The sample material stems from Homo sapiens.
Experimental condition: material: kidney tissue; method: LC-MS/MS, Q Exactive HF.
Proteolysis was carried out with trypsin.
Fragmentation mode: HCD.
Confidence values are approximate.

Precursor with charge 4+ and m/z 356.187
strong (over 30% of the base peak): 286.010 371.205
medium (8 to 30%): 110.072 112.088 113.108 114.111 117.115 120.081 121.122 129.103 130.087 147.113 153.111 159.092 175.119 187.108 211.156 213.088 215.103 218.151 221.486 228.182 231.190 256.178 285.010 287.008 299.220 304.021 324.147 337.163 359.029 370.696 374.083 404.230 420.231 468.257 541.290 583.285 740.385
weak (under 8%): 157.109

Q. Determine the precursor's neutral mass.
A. Taking the proton mass 1.00728 off the m/z and then multiplying by 4 gives 1420.719 Da.

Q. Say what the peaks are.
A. 110.072 imm(H) | 112.088 imm(R-NH3) | 129.103 y1-H2O | 130.087 y1-NH3 | 147.113 y1 | 159.092 imm(W) | 187.108 VD-CO internal | 213.088 DP internal | 215.103 VD internal | 218.151 y2 | 228.182 a2 | 256.178 b2 | 324.147 HW internal | 337.163 AQH internal | 370.696 y6(2+) | 371.205 b3 | 404.230 y3 | 420.231 y7(2+) | 468.257 b4 | 541.290 y4 | 583.285 b5 | 740.385 y6

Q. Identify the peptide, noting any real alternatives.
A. RVDPDVAQHWAK, probability 99%

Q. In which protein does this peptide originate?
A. NF-kappa-B inhibitor-interacting Ras-like protein 2 (NKIRAS2, Q9NYR9), residues 129 to 140.

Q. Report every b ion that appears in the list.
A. b2, b3, b4 and b5.

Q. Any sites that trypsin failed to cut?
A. Missed after R1; count 1.